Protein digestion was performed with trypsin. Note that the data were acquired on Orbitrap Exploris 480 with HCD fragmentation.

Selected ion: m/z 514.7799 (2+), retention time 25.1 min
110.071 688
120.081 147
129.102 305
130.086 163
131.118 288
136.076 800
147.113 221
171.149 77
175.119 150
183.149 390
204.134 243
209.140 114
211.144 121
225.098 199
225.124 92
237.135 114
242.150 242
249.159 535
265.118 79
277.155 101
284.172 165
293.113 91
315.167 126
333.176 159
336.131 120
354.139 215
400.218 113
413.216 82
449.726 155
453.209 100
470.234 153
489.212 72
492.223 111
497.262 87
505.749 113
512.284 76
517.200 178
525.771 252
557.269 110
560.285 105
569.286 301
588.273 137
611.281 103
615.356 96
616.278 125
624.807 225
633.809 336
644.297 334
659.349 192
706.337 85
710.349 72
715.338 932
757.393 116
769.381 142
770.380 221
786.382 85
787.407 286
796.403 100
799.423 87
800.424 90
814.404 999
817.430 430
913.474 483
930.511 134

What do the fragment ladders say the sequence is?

Precursor record: m/z 514.7799 | charge 2+ | neutral mass 1027.545 Da.

The y series is read from the C-terminus and starts from water plus a proton (19.018):
y1 147.113: +128.095 = K
y2 284.172: +137.059 = H
y3 413.216: +129.044 = E
y4 512.284: +99.068 = V
y5 659.349: +147.065 = F
y6 787.407: +128.058 = Q
What is left from the last y ion to MH+: 241.15 = perhaps L/I + Q (order unknown)

The steps fix <241.15>QFVEHK, where a mass stands for residues that they leave open.

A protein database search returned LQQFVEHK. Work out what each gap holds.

LQ weighs 241.143, for the gap of 241.15.
Total: 1027.545 Da calculated, 1027.545 Da from the precursor.

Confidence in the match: firm
Fragment matches: 147.113 -> y1 | 284.172 -> y2 | 413.216 -> y3 | 512.284 -> y4 | 659.349 -> y5 | 787.407 -> y6 | 242.150 -> b2 | 129.102 -> y1-H2O | 130.086 -> y1-NH3 | 770.380 -> y6-NH3 | 449.726 -> y7-NH3++ | 225.124 -> b2-NH3 | 110.071 -> imm H | 120.081 -> imm F